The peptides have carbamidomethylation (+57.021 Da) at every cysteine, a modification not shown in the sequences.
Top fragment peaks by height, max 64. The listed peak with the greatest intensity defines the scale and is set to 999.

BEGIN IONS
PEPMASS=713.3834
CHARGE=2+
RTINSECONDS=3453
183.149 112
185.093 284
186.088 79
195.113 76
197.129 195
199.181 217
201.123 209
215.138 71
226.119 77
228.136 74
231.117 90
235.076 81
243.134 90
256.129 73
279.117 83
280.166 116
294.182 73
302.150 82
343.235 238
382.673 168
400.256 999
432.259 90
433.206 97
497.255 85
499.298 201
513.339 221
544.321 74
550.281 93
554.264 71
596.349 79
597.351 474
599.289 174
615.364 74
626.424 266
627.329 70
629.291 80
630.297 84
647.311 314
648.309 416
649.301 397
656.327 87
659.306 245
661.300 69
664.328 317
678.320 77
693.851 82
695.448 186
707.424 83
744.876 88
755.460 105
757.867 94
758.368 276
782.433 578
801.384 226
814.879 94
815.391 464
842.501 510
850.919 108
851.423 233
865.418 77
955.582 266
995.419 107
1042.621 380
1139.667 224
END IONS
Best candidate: GDNPSLSELIGPVK
Probability correct: 99%
Chemical formula: C62H104N16O22 | Monoisotopic mass: 1424.7511 Da | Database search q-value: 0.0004 | Termini: one end was not made by the enzyme
Fragment matches: 400.256 y4, 842.501 y8, 1042.621 y10, 955.582 y9, 626.424 y6, 343.235 y3, 1139.667 y11, 513.339 y5, 755.460 y7

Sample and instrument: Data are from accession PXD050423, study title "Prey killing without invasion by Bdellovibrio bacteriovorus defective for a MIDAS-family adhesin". Urea denaturation, TCEP reduction, chloroacetamide alkylation, LysC and trypsin digestion, C18 stage-tip desalting; nanoLC (C18, 120 min gradient) on Q Exactive, DDA, HCD. Sample conditions: organism: Escherichia coli prey with Bdellovibrio bacteriovorus predator; strain: B. bacteriovorus HD100 Δbd0875 on E. coli S17-1; material: empty bdelloplasts enriched by Percoll gradient; genotype: predator deletion of bd0875 (MIDAS adhesin). Protein cleavage by trypsin. Spectra were recorded on Q Exactive using HCD fragmentation.